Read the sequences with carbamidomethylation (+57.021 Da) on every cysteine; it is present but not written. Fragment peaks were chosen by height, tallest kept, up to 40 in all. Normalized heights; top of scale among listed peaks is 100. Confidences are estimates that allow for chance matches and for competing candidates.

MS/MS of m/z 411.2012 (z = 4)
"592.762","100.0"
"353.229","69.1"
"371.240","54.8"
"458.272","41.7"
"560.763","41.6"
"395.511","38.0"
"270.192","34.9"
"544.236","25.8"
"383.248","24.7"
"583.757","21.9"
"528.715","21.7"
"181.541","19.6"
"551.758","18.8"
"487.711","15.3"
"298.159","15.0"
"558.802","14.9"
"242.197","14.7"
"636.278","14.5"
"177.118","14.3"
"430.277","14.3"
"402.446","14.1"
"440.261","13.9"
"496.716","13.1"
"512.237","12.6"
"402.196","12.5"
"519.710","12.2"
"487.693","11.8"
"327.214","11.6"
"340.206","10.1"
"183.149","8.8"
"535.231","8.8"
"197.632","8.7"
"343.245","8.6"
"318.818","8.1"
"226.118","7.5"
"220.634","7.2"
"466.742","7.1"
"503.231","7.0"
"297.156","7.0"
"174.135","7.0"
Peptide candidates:
* RITSPLM(ox)EPSSIEK, carrying a calcium ion in place of two protons (+37.947 Da) at an undetermined site - 40%
* none of these - 60%
Precursor neutral mass: 1640.776 Da
Identified fragments:
y8^2 487.693
y9^2 544.236
y10^2 592.762
y11^2 636.278
b2 270.192
b3 371.240
b4 458.272
b10^2 583.757
y9-CH4SO^2 512.237
y9-H2O^2 535.231
y10-CH4SO^2 560.763
b3-H2O 353.229
b3-H2O^2 177.118
b4-H2O 440.261
b4-H2O^2 220.634
a2 242.197
a3 343.245
a4 430.277

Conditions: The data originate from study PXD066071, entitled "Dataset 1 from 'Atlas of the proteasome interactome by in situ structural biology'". The material is from Homo sapiens. Sample details: treatment: in situ SDA crosslinking with UV; fraction: SEC fraction 9. The proteins underwent trypsin digestion. Tandem mass spectra were obtained on Orbitrap Eclipse.